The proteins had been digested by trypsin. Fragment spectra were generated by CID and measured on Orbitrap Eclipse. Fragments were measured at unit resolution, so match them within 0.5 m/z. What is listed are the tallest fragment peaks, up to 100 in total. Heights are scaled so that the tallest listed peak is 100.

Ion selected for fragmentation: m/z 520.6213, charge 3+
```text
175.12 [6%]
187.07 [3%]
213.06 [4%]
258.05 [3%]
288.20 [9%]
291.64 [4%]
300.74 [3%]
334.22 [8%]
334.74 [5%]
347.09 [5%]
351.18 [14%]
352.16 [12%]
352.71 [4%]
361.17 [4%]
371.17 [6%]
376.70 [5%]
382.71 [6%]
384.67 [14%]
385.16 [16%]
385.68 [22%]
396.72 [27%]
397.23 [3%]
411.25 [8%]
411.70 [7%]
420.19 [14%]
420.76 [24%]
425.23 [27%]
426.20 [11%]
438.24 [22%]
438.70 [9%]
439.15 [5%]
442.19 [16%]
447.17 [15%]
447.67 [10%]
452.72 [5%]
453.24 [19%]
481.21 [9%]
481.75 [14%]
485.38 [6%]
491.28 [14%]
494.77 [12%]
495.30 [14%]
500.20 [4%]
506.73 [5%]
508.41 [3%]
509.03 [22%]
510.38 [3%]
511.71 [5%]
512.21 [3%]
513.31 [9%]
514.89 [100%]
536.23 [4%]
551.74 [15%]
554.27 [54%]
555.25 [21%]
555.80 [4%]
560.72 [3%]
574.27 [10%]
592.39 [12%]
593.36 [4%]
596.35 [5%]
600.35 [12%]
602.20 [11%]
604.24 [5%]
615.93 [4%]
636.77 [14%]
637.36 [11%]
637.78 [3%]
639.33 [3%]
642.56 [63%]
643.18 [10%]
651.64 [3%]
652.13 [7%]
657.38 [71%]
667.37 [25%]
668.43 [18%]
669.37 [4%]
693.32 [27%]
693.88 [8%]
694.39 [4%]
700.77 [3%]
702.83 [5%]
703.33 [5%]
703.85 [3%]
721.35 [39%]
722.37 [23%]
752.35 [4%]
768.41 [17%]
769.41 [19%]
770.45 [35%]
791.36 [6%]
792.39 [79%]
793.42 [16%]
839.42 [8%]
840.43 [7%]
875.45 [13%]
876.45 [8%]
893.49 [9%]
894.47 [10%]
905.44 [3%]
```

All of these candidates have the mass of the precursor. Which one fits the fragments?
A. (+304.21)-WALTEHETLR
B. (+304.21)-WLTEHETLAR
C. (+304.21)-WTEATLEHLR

Option: C; peptide: (+304.21)-WTEATLEHLR. Matched b and y fragment ions: 7 for A, 5 for B and 18 for C.

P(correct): 99%
Assigned peaks: 175.12 is y1, 288.20 is y2, 334.22 is y5++, 385.16 is y6++, 420.19 is y7++, 425.23 is y3, 426.20 is y3 iso1, 438.24 is b5-H2O++, 447.17 is b5++, 491.28 is b1, 494.77 is b6-H2O++, 514.89 is prec-H2O+++, 536.23 is y4-H2O, 554.27 is y4, 555.25 is y4 iso1, 574.27 is b2-H2O, 592.39 is b2, 593.36 is b2 iso1, 636.77 is b8++, 667.37 is y5, 693.32 is a3 or b9++, 703.33 is b3-H2O, 721.35 is b3, 722.37 is b3 iso1, 768.41 is y6, 792.39 is b4, 793.42 is b4 iso1, 839.42 is y7, 875.45 is b5-H2O, 876.45 is b5-H2O iso1, 893.49 is b5